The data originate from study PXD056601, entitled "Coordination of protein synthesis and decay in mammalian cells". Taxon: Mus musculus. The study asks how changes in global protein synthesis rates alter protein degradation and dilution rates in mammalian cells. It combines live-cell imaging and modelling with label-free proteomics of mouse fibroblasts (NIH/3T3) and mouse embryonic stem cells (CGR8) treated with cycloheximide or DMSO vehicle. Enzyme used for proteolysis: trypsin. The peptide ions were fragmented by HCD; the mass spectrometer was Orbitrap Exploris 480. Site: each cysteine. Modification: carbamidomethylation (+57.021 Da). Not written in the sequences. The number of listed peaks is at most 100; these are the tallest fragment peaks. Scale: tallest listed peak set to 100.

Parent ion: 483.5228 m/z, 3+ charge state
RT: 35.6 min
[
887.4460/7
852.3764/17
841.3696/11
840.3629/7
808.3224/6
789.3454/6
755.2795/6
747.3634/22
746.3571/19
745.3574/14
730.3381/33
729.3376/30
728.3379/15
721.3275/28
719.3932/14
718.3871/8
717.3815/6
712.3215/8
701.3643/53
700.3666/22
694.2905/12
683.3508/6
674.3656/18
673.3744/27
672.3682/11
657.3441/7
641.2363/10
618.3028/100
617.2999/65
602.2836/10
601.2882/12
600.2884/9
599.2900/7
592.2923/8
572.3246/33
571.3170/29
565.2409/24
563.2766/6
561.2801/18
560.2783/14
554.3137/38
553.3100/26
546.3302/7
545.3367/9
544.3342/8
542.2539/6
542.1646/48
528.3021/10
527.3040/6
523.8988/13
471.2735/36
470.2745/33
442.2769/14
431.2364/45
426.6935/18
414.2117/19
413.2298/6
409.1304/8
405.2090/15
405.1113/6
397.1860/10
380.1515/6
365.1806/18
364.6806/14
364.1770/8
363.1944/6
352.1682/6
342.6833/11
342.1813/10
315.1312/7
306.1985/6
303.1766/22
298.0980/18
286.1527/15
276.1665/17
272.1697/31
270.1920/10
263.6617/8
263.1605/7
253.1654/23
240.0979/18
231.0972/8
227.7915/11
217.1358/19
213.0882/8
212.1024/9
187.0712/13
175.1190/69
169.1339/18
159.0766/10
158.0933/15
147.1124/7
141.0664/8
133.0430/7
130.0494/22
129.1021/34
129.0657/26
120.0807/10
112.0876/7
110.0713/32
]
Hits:
  HCEDVNECETR | 99%
Elemental formula: C54H85N19O24S2 | Explained intensity: 17% | From protein: Fibulin-2 (Fbln2, P37889) | Taxon: Mus musculus | Observed mass: 1447.547 Da | Order taken from the database: H1-C2, E3-D4
Peaks accounted for: y1 at 175.1190, y2 at 276.1665, y3 at 405.2090, y4 at 565.2409, y5 at 694.2905, y6 at 808.3224, b2 at 298.0980, b4 at 542.1646, b5 at 641.2363, b6 at 755.2795, y1-NH3 at 158.0933, b3-H2O at 409.1304, Imm-H at 110.0713, Imm-R-NH3 at 112.0876, Imm-C(cam) at 133.0430
Another precursor seems to contribute: LRAETEQGEQQR (3+, m/z 482.24): b2 at 270.1920, y2 at 303.1766, y3 at 431.2364, b4 at 470.2745, y4 at 560.2783, b5 at 571.3170, y5 at 617.2999, b6 at 700.3666, y6 at 745.3574